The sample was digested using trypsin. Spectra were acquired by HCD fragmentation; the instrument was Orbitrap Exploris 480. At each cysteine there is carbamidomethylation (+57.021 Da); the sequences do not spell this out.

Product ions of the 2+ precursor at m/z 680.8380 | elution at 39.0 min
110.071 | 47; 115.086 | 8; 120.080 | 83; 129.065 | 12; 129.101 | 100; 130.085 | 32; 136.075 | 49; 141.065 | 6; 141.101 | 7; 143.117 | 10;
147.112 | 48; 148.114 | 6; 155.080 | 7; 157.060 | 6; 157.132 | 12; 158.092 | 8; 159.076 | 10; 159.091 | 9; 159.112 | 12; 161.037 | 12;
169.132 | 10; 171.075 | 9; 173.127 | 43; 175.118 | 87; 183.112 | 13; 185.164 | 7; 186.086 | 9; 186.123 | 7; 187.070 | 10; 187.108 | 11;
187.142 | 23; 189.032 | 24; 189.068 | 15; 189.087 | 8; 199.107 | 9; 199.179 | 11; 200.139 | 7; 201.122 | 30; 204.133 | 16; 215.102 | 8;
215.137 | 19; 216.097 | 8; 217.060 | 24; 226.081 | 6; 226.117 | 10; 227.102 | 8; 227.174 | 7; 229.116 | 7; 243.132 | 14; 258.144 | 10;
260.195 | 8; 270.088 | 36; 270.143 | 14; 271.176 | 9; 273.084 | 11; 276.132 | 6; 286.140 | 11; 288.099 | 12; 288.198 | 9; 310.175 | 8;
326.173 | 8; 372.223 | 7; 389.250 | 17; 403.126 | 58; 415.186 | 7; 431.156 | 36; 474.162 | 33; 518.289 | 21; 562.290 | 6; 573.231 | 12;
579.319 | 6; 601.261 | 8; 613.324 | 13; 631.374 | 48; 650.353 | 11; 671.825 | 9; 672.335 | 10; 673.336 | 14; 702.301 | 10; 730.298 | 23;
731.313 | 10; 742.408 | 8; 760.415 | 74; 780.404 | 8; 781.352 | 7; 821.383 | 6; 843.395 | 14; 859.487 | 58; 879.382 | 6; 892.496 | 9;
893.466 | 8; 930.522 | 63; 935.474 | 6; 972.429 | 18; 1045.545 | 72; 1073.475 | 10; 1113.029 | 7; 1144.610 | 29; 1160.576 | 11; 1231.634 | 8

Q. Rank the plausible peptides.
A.
- M(+15.99)S(-18.01)VDAVEIETLR [90%]

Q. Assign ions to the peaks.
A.
mz,ion
158.092,y1-NH3
175.118,y1
189.068,a2
217.060,b2
271.176,y2-NH3
286.140,internal VDA
288.198,y2
372.223,y3-NH3
389.250,y3
431.156,b4
518.289,y4
601.261,b6
631.374,y5
730.298,b7
742.408,y6-H2O
760.415,y6
859.487,y7
930.522,y8
972.429,b9
1045.545,y9
1073.475,b10
1144.610,y10